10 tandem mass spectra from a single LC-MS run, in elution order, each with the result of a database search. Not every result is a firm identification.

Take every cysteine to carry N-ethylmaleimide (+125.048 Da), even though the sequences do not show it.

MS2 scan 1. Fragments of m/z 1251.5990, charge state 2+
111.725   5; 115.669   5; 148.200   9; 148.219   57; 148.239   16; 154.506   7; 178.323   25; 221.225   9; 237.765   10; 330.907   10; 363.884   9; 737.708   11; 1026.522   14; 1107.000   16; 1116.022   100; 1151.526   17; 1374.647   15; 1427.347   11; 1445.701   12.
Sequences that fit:
- VTAPPSSSSTAAASSSSPAPANSSSAPK (60%)
Matched peaks:
111.725   5 "unassigned"; 115.669   5 "unassigned"; 148.200   9 "unassigned"; 148.219   57 "unassigned"; 148.239   16 "unassigned"; 154.506   7 "unassigned"; 178.323   25 "unassigned"; 221.225   9 "unassigned"; 237.765   10 "unassigned"; 330.907   10 "unassigned"; 363.884   9 "unassigned"; 737.708   11 "unassigned"; 1026.522   14 "y11"; 1107.000   16 "y25-H2O^2+"; 1116.022   100 "y25^2+"; 1151.526   17 "y26^2+"; 1374.647   15 "y15"; 1427.347   11 "unassigned"; 1445.701   12 "y16".

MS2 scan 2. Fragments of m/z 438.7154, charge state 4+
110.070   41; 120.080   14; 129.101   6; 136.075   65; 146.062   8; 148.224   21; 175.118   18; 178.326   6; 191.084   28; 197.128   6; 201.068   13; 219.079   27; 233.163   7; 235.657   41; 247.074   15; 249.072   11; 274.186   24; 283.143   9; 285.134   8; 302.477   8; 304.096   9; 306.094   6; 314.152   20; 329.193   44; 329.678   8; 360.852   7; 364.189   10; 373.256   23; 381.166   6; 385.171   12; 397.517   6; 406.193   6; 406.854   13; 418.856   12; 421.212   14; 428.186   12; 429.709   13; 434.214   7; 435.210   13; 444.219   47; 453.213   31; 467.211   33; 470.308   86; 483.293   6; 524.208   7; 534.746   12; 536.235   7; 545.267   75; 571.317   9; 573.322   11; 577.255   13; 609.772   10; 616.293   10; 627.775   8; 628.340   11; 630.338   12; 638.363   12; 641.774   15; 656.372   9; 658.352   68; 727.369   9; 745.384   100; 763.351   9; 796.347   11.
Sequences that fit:
- HFNHLM[Oxidation]HYGEPVVR (99%)
Error: -2.1 ppm; Cleavages seen: 10 of 13
Matched peaks:
110.070   41 "immonium H"; 120.080   14 "immonium F"; 129.101   6 "unassigned"; 136.075   65 "immonium Y"; 146.062   8 "unassigned"; 148.224   21 "unassigned"; 175.118   18 "y1"; 178.326   6 "unassigned"; 191.084   28 "b3-H2O^2+"; 197.128   6 "unassigned"; 201.068   13 "unassigned"; 219.079   27 "unassigned"; 233.163   7 "unassigned"; 235.657   41 "y4^2+"; 247.074   15 "unassigned"; 249.072   11 "unassigned"; 274.186   24 "y2"; 283.143   9 "unassigned"; 285.134   8 "b2"; 302.477   8 "unassigned"; 304.096   9 "unassigned"; 306.094   6 "unassigned"; 314.152   20 "unassigned"; 329.193   44 "unassigned"; 329.678   8 "unassigned"; 360.852   7 "unassigned"; 364.189   10 "unassigned"; 373.256   23 "y3"; 381.166   6 "b3-H2O"; 385.171   12 "b9^3+"; 397.517   6 "unassigned"; 406.193   6 "unassigned"; 406.854   13 "unassigned"; 418.856   12 "unassigned"; 421.212   14 "unassigned"; 428.186   12 "b10^3+"; 429.709   13 "unassigned"; 434.214   7 "prec-H2O^4+"; 435.210   13 "unassigned"; 444.219   47 "unassigned"; 453.213   31 "unassigned"; 467.211   33 "b7^2+"; 470.308   86 "y4"; 483.293   6 "unassigned"; 524.208   7 "unassigned"; 534.746   12 "unassigned"; 536.235   7 "b4"; 545.267   75 "unassigned"; 571.317   9 "unassigned"; 573.322   11 "unassigned"; 577.255   13 "b9^2+"; 609.772   10 "unassigned"; 616.293   10 "unassigned"; 627.775   8 "unassigned"; 628.340   11 "unassigned"; 630.338   12 "unassigned"; 638.363   12 "y6-H2O"; 641.774   15 "b10^2+"; 656.372   9 "y6"; 658.352   68 "unassigned"; 727.369   9 "unassigned"; 745.384   100 "unassigned"; 763.351   9 "unassigned"; 796.347   11 "b6".

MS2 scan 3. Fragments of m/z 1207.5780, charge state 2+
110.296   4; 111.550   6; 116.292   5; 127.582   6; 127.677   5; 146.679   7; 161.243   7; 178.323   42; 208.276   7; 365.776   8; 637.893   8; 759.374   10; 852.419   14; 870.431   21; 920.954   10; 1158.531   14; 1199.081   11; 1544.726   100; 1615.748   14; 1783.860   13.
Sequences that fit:
- GQTSLSGPAAPSTTGEAAAAAEGQGAR (60%)
Matched peaks:
110.296   4 "unassigned"; 111.550   6 "unassigned"; 116.292   5 "unassigned"; 127.582   6 "unassigned"; 127.677   5 "unassigned"; 146.679   7 "unassigned"; 161.243   7 "unassigned"; 178.323   42 "unassigned"; 208.276   7 "unassigned"; 365.776   8 "unassigned"; 637.893   8 "unassigned"; 759.374   10 "y8"; 852.419   14 "b10-H2O"; 870.431   21 "b10"; 920.954   10 "y21^2+"; 1158.531   14 "y13"; 1199.081   11 "prec-NH3^2+"; 1544.726   100 "y17"; 1615.748   14 "y18"; 1783.860   13 "y20".

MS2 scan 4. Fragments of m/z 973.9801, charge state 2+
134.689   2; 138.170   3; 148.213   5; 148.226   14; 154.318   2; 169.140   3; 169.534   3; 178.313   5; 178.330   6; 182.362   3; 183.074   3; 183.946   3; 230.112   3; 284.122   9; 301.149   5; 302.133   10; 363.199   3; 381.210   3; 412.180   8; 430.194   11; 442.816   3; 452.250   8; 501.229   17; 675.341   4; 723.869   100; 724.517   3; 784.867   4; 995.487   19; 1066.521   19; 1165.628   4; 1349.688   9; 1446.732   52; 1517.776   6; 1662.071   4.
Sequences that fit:
- [Acetyl]-SATQAPPSVAPSGEEAIHR (90%)
Error: -1.9 ppm; Cleavages seen: 6 of 18
Matched peaks:
134.689   2 "unassigned"; 138.170   3 "unassigned"; 148.213   5 "unassigned"; 148.226   14 "unassigned"; 154.318   2 "unassigned"; 169.140   3 "unassigned"; 169.534   3 "unassigned"; 178.313   5 "unassigned"; 178.330   6 "unassigned"; 182.362   3 "unassigned"; 183.074   3 "b2-H2O"; 183.946   3 "unassigned"; 230.112   3 "internal TQ"; 284.122   9 "b3-H2O"; 301.149   5 "internal ATQ"; 302.133   10 "b3"; 363.199   3 "unassigned"; 381.210   3 "internal PPSV"; 412.180   8 "b4-H2O"; 430.194   11 "b4"; 442.816   3 "unassigned"; 452.250   8 "internal PPSVA"; 501.229   17 "b5"; 675.341   4 "y13^2+"; 723.869   100 "y14^2+"; 724.517   3 "unassigned"; 784.867   4 "unassigned"; 995.487   19 "y9"; 1066.521   19 "y10"; 1165.628   4 "unassigned"; 1349.688   9 "y13"; 1446.732   52 "y14"; 1517.776   6 "y15"; 1662.071   4 "unassigned".

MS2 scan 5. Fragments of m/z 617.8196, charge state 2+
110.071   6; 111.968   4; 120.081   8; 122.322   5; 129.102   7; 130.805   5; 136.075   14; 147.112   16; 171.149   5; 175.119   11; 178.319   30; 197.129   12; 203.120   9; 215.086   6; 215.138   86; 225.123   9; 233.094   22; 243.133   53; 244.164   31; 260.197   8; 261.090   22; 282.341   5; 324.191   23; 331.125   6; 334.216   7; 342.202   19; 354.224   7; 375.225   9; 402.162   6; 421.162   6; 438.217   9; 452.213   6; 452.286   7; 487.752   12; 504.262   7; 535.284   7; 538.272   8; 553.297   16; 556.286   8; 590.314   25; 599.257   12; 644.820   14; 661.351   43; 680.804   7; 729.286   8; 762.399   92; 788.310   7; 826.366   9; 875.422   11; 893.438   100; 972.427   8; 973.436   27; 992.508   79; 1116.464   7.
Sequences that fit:
- EIVMTASQDIK (99%)
Error: -2.3 ppm; Cleavages seen: 9 of 10
Matched peaks:
110.071   6 "unassigned"; 111.968   4 "unassigned"; 120.081   8 "unassigned"; 122.322   5 "unassigned"; 129.102   7 "y1-H2O"; 130.805   5 "unassigned"; 136.075   14 "unassigned"; 147.112   16 "y1"; 171.149   5 "unassigned"; 175.119   11 "unassigned"; 178.319   30 "unassigned"; 197.129   12 "unassigned"; 203.120   9 "unassigned"; 215.086   6 "internal MT-H2O"; 215.138   86 "a2"; 225.123   9 "b2-H2O"; 233.094   22 "internal MT"; 243.133   53 "b2"; 244.164   31 "unassigned"; 260.197   8 "y2"; 261.090   22 "unassigned"; 282.341   5 "unassigned"; 324.191   23 "b3-H2O"; 331.125   6 "internal SQD"; 334.216   7 "unassigned"; 342.202   19 "b3"; 354.224   7 "unassigned"; 375.225   9 "y3"; 402.162   6 "internal ASQD"; 421.162   6 "unassigned"; 438.217   9 "y8-H2O^2+"; 452.213   6 "unassigned"; 452.286   7 "unassigned"; 487.752   12 "y9-H2O^2+"; 504.262   7 "unassigned"; 535.284   7 "unassigned"; 538.272   8 "unassigned"; 553.297   16 "y10^2+"; 556.286   8 "unassigned"; 590.314   25 "y5"; 599.257   12 "unassigned"; 644.820   14 "unassigned"; 661.351   43 "y6"; 680.804   7 "unassigned"; 729.286   8 "unassigned"; 762.399   92 "y7"; 788.310   7 "unassigned"; 826.366   9 "unassigned"; 875.422   11 "y8-H2O"; 893.438   100 "y8"; 972.427   8 "unassigned"; 973.436   27 "unassigned"; 992.508   79 "y9"; 1116.464   7 "unassigned".

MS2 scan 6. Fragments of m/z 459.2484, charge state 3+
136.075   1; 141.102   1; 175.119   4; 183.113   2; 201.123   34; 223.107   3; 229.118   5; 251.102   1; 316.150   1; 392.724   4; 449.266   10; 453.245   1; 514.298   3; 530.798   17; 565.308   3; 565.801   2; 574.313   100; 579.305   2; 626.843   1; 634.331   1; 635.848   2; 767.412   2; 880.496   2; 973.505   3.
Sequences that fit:
- DLSYLNRPLER (99%)
Error: -1.6 ppm; Cleavages seen: 6 of 10
Matched peaks:
136.075   1 "immonium Y"; 141.102   1 "unassigned"; 175.119   4 "y1"; 183.113   2 "unassigned"; 201.123   34 "a2"; 223.107   3 "internal SY-CO"; 229.118   5 "b2"; 251.102   1 "internal SY"; 316.150   1 "b3"; 392.724   4 "y6^2+"; 449.266   10 "y7^2+"; 453.245   1 "prec-H2O^3+"; 514.298   3 "y4"; 530.798   17 "y8^2+"; 565.308   3 "y9-H2O^2+"; 565.801   2 "y9-NH3^2+"; 574.313   100 "y9^2+"; 579.305   2 "unassigned"; 626.843   1 "unassigned"; 634.331   1 "unassigned"; 635.848   2 "unassigned"; 767.412   2 "y6-NH3"; 880.496   2 "y7-NH3"; 973.505   3 "unassigned".

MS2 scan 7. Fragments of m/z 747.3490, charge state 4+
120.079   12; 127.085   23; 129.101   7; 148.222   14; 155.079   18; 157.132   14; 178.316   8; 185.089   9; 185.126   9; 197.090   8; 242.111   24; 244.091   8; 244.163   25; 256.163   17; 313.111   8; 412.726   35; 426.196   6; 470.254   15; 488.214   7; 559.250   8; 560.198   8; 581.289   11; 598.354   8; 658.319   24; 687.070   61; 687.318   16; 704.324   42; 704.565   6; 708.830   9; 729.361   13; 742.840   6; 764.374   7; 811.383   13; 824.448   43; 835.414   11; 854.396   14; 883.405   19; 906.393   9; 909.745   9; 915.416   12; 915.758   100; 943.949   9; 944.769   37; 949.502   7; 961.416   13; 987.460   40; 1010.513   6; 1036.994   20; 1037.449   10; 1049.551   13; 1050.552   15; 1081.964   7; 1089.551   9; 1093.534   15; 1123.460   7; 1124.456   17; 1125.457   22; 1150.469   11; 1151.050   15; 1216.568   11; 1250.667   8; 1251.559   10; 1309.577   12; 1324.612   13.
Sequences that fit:
- GPSPSEMDLVSGSRDEQGFADPEKPEPK (99%)
Error: +0.2 ppm; Cleavages seen: 15 of 27; Protein's organism: Rhodotorula toruloides
Matched peaks:
120.079   12 "immonium F"; 127.085   23 "a2"; 129.101   7 "y1-H2O"; 148.222   14 "unassigned"; 155.079   18 "b2"; 157.132   14 "unassigned"; 178.316   8 "unassigned"; 185.089   9 "internal PS"; 185.126   9 "unassigned"; 197.090   8 "unassigned"; 242.111   24 "b3"; 244.091   8 "unassigned"; 244.163   25 "y2"; 256.163   17 "unassigned"; 313.111   8 "unassigned"; 412.726   35 "y7^2+"; 426.196   6 "b5"; 470.254   15 "y4"; 488.214   7 "unassigned"; 559.250   8 "unassigned"; 560.198   8 "internal PSEMD"; 581.289   11 "internal PEKPE"; 598.354   8 "y5"; 658.319   24 "unassigned"; 687.070   61 "y25^4+"; 687.318   16 "y25^4+ isotope"; 704.324   42 "unassigned"; 704.565   6 "unassigned"; 708.830   9 "y26^4+"; 729.361   13 "y20^3+"; 742.840   6 "prec-H2O^4+"; 764.374   7 "unassigned"; 811.383   13 "y22^3+"; 824.448   43 "y7"; 835.414   11 "unassigned"; 854.396   14 "y23^3+"; 883.405   19 "y24^3+"; 906.393   9 "b18-H2O^2+"; 909.745   9 "unassigned"; 915.416   12 "unassigned"; 915.758   100 "y25^3+"; 943.949   9 "y17^2+"; 944.769   37 "y26^3+"; 949.502   7 "unassigned"; 961.416   13 "unassigned"; 987.460   40 "y18^2+"; 1010.513   6 "y9"; 1036.994   20 "y19^2+"; 1037.449   10 "unassigned"; 1049.551   13 "unassigned"; 1050.552   15 "unassigned"; 1081.964   7 "b21^2+"; 1089.551   9 "unassigned"; 1093.534   15 "y20^2+"; 1123.460   7 "unassigned"; 1124.456   17 "unassigned"; 1125.457   22 "unassigned"; 1150.469   11 "unassigned"; 1151.050   15 "y21^2+"; 1216.568   11 "y22^2+"; 1250.667   8 "unassigned"; 1251.559   10 "unassigned"; 1309.577   12 "unassigned"; 1324.612   13 "y24^2+".

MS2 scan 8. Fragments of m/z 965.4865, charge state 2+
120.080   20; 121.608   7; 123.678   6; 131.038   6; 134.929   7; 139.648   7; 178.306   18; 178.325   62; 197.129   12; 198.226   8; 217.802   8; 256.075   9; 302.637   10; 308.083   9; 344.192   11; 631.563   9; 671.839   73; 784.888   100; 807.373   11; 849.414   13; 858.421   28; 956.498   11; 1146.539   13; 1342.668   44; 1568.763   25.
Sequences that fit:
- LTFPEPVTDHNYQQLK (90%)
Error: -2.5 ppm; Cleavages seen: 4 of 15
Matched peaks:
120.080   20 "immonium F"; 121.608   7 "unassigned"; 123.678   6 "unassigned"; 131.038   6 "unassigned"; 134.929   7 "unassigned"; 139.648   7 "unassigned"; 178.306   18 "unassigned"; 178.325   62 "unassigned"; 197.129   12 "b2-H2O"; 198.226   8 "unassigned"; 217.802   8 "unassigned"; 256.075   9 "unassigned"; 302.637   10 "unassigned"; 308.083   9 "unassigned"; 344.192   11 "b3-H2O"; 631.563   9 "unassigned"; 671.839   73 "y11^2+"; 784.888   100 "y13^2+"; 807.373   11 "unassigned"; 849.414   13 "y14-H2O^2+"; 858.421   28 "y14^2+"; 956.498   11 "unassigned"; 1146.539   13 "y9"; 1342.668   44 "y11"; 1568.763   25 "y13".

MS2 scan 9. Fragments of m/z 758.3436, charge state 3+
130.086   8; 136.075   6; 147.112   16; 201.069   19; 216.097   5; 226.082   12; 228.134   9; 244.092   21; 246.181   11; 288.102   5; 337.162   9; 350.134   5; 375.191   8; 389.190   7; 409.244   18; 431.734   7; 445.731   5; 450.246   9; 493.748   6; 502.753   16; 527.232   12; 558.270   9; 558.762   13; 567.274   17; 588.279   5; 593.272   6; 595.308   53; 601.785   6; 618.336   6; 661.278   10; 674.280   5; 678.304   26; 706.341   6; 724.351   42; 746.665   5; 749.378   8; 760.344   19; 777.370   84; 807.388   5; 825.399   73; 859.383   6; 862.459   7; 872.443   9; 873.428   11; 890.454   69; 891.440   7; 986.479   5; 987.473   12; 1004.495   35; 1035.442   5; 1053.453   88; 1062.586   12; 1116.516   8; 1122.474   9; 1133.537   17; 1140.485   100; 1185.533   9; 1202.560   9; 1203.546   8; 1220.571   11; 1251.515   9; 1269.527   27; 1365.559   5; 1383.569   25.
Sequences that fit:
- QAHLCVLNESCTEGEYVK (99%)
Error: -2.2 ppm; Cleavages seen: 14 of 17
Matched peaks:
130.086   8 "y1-NH3"; 136.075   6 "immonium Y"; 147.112   16 "y1"; 201.069   19 "unassigned"; 216.097   5 "internal NE-CO"; 226.082   12 "internal NE-H2O"; 228.134   9 "internal LN"; 244.092   21 "internal NE"; 246.181   11 "y2"; 288.102   5 "unassigned"; 337.162   9 "b3"; 350.134   5 "internal GEY"; 375.191   8 "unassigned"; 389.190   7 "b6^2+"; 409.244   18 "y3"; 431.734   7 "unassigned"; 445.731   5 "b7^2+"; 450.246   9 "b4"; 493.748   6 "b8-H2O^2+"; 502.753   16 "b8^2+"; 527.232   12 "y8^2+"; 558.270   9 "b9-H2O^2+"; 558.762   13 "b9-NH3^2+"; 567.274   17 "b9^2+"; 588.279   5 "unassigned"; 593.272   6 "unassigned"; 595.308   53 "y5"; 601.785   6 "b10-H2O^2+"; 618.336   6 "unassigned"; 661.278   10 "b5-NH3"; 674.280   5 "unassigned"; 678.304   26 "b5"; 706.341   6 "y6-H2O"; 724.351   42 "y6"; 746.665   5 "unassigned"; 749.378   8 "a6"; 760.344   19 "b6-NH3"; 777.370   84 "b6"; 807.388   5 "y7-H2O"; 825.399   73 "y7"; 859.383   6 "unassigned"; 862.459   7 "a7"; 872.443   9 "b7-H2O"; 873.428   11 "b7-NH3"; 890.454   69 "b7"; 891.440   7 "unassigned"; 986.479   5 "b8-H2O"; 987.473   12 "b8-NH3"; 1004.495   35 "b8"; 1035.442   5 "y8-H2O"; 1053.453   88 "y8"; 1062.586   12 "unassigned"; 1116.516   8 "b9-NH3"; 1122.474   9 "y9-H2O"; 1133.537   17 "b9"; 1140.485   100 "y9"; 1185.533   9 "unassigned"; 1202.560   9 "b10-H2O"; 1203.546   8 "b10-NH3"; 1220.571   11 "b10"; 1251.515   9 "y10-H2O"; 1269.527   27 "y10"; 1365.559   5 "y11-H2O"; 1383.569   25 "y11".

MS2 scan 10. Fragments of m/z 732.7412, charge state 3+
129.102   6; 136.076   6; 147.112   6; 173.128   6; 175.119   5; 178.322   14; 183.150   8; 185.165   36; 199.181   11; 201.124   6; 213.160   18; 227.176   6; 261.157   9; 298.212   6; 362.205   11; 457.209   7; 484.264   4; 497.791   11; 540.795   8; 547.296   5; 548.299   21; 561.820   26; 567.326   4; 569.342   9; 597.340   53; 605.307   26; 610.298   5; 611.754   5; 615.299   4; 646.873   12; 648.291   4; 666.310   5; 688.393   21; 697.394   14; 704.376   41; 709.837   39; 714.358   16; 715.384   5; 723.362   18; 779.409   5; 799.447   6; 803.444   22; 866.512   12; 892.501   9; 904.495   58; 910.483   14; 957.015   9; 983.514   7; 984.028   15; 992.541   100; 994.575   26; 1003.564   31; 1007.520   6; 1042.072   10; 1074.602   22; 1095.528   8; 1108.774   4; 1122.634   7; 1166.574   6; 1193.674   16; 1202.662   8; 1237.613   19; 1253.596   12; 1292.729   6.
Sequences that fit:
- LVAERPSLQQAVTVVGWTNK (99%)
Error: -2.0 ppm; Cleavages seen: 16 of 19
Matched peaks:
129.102   6 "y1-H2O"; 136.076   6 "unassigned"; 147.112   6 "y1"; 173.128   6 "internal SL-CO"; 175.119   5 "unassigned"; 178.322   14 "unassigned"; 183.150   8 "unassigned"; 185.165   36 "a2"; 199.181   11 "unassigned"; 201.124   6 "internal SL"; 213.160   18 "b2"; 227.176   6 "unassigned"; 261.157   9 "y2"; 298.212   6 "unassigned"; 362.205   11 "y3"; 457.209   7 "unassigned"; 484.264   4 "unassigned"; 497.791   11 "b9^2+"; 540.795   8 "unassigned"; 547.296   5 "unassigned"; 548.299   21 "unassigned"; 561.820   26 "b10^2+"; 567.326   4 "unassigned"; 569.342   9 "b5"; 597.340   53 "b11^2+"; 605.307   26 "y5"; 610.298   5 "unassigned"; 611.754   5 "unassigned"; 615.299   4 "unassigned"; 646.873   12 "b12^2+"; 648.291   4 "unassigned"; 666.310   5 "unassigned"; 688.393   21 "b13-H2O^2+"; 697.394   14 "b13^2+"; 704.376   41 "y6"; 709.837   39 "unassigned"; 714.358   16 "unassigned"; 715.384   5 "unassigned"; 723.362   18 "unassigned"; 779.409   5 "unassigned"; 799.447   6 "unassigned"; 803.444   22 "y7"; 866.512   12 "b8"; 892.501   9 "y16^2+"; 904.495   58 "y8"; 910.483   14 "unassigned"; 957.015   9 "y17^2+"; 983.514   7 "unassigned"; 984.028   15 "y18-NH3^2+"; 992.541   100 "y18^2+"; 994.575   26 "b9"; 1003.564   31 "y9"; 1007.520   6 "unassigned"; 1042.072   10 "y19^2+"; 1074.602   22 "y10"; 1095.528   8 "unassigned"; 1108.774   4 "unassigned"; 1122.634   7 "b10"; 1166.574   6 "unassigned"; 1193.674   16 "b11"; 1202.662   8 "y11"; 1237.613   19 "unassigned"; 1253.596   12 "unassigned"; 1292.729   6 "b12".

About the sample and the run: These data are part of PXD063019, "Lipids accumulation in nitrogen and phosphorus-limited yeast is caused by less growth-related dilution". Species in the dataset: Yarrowia lipolytica and Rhodotorula toruloides. Conditions of this sample: strain: IFO0880; material: cells; method: label-free data-dependent acquisition, Orbitrap Fusion Lumos. Enzyme used for proteolysis: trypsin. The method of fragmentation was HCD.